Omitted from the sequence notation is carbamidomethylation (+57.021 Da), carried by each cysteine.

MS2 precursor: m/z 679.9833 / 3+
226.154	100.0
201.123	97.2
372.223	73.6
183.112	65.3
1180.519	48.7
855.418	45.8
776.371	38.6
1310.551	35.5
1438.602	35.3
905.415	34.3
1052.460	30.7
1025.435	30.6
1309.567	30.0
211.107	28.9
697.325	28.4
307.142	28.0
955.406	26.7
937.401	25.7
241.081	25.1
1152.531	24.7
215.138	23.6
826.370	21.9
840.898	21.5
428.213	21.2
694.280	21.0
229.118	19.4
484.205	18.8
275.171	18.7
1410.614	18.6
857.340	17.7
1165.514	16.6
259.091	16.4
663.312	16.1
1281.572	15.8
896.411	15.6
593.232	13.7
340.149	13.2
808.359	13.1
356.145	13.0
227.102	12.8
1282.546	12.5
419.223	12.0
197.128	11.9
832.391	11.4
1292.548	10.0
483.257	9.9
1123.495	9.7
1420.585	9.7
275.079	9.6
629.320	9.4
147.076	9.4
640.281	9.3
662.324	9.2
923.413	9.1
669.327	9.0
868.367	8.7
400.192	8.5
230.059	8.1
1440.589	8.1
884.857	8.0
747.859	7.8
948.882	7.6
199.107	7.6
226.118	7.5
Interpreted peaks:
* 147.076 = y1 +Q
* 275.171 = y2 +K
* 372.223 = y3 +P
* 629.320 = y5 +EQ
* 855.418 = y7 +PE
* 428.213 = y7++
* 747.859 = y13++
* 776.371 = y14++ +G
* 840.898 = y15++ +E
* 905.415 = y16++ +E
* 229.118 = b2 +EV
* 483.257 = y4-NH3
* 896.411 = y16-H2O++
* 211.107 = b2-H2O
* 340.149 = b3-H2O
* 1165.514 = b11-H2O
* 201.123 = a2
* 356.145 = internal-EPE
* 400.192 = internal-GGER
* 484.205 = internal-PEEQ
Best hit: EVEEGGERPAEPEEQPKQ (confident, 99%)
PTMs: none
Molecular formula: C84H132N24O35
Monoisotopic mass: 2036.9287 Da
Intensity explained: 37%
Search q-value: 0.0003
Taxon: Mytilus edulis
Precursor neutral mass: 2036.928 Da

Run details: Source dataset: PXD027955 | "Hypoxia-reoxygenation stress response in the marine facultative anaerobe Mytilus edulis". Species: Mytilus edulis. Protease for the digest: trypsin. Acquisition instrument: Q Exactive.